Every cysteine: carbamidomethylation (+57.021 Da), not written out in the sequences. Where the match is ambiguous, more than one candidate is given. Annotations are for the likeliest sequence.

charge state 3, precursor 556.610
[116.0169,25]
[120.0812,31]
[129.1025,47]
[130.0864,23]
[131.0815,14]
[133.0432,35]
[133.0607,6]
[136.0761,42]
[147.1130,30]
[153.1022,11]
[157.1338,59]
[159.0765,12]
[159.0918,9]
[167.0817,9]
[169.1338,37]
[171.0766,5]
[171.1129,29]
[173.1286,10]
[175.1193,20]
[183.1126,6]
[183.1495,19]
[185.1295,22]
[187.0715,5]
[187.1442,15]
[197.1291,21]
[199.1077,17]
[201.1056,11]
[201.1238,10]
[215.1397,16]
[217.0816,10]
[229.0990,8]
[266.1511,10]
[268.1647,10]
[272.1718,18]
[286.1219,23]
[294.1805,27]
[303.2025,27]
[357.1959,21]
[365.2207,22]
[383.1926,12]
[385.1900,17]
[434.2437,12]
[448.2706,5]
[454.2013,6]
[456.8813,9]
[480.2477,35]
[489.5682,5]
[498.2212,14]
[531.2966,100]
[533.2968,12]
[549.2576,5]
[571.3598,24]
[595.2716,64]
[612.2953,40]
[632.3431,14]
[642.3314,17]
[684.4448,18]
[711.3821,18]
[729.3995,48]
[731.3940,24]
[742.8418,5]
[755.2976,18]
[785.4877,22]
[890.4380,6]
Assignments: [(147.11, "y1 +K"), (303.20, "y3 +GV"), (434.24, "y4 +M"), (531.30, "y5 +P"), (266.15, "y5^2"), (632.34, "y6 +T"), (729.40, "y7 +P"), (185.13, "b2 +AL"), (129.10, "y1-18"), (130.09, "y1-17"), (711.38, "y7-18"), (157.13, "a2"), (268.16, "int. PVA"), (286.12, "int. PMG"), (294.18, "int. PPV"), (365.22, "int. PPVA"), (383.19, "int. PVAD"), (385.19, "int. PMGV"), (480.25, "int. PPVAD"), (498.22, "int. PVADD"), (595.27, "int. PPVADD"), (133.04, "C(cam) immonium")]
Best candidate: ALPPVADDCPTPMGVK
Chance of being right: 0.90
Also possible: none in contention
Theoretical neutral mass: 1666.8059 Da
Cleavages seen: 7 of 15
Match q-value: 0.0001
Protein's organism: Mus musculus
Order not shown by the fragments: A1-L2, P3-C9, G14-V15

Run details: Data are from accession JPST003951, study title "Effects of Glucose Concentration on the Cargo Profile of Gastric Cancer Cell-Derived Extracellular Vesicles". Species: Mus musculus. The protein sample was treated with trypsin for digestion. Mass spectrometer: Q Exactive.